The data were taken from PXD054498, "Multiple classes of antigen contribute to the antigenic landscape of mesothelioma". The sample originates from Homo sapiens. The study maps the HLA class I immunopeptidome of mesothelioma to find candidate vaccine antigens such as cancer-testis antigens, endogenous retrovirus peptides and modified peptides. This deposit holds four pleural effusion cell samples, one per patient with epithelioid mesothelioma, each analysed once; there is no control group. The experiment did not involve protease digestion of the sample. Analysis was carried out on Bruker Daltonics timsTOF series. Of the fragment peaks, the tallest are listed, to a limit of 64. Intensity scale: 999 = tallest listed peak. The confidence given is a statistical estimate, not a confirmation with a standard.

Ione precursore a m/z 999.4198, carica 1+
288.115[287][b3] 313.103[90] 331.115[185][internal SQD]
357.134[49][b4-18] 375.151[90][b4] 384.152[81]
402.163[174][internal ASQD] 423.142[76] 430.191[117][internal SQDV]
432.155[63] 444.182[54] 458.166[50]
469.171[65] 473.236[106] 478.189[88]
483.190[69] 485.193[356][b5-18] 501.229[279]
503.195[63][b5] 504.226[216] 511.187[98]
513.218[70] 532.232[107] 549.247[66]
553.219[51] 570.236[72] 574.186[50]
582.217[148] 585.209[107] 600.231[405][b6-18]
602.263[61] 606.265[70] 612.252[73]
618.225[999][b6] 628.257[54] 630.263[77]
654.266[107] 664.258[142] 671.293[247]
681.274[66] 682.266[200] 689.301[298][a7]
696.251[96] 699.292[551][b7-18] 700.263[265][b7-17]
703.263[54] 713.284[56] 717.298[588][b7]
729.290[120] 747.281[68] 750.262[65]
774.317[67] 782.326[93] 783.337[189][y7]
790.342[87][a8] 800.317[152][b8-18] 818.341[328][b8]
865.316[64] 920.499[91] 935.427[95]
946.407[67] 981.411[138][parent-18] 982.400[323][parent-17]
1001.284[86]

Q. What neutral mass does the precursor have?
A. Mass (neutral) 998.413 Da, computed as (m/z − 1.00728) × 1.

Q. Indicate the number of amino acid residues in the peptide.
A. Its length is 9 residues.

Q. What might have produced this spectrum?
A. SEASQDVTY, probability 99%

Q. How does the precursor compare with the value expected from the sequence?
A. The m/z should be 999.4265 in theory, so the error is -6.8 ppm.

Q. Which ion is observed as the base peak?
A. m/z 618.225 corresponds to b6, i.e. the first 6 residues (SEASQD), charge 1+.

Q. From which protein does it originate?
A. Leukocyte immunoglobulin-like receptor subfamily B member 3 (LILRB3, O75022), residues 587 to 595.

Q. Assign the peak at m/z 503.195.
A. At m/z 503.195: b5, corresponding to the first 5 residues (SEASQ), charge 1+.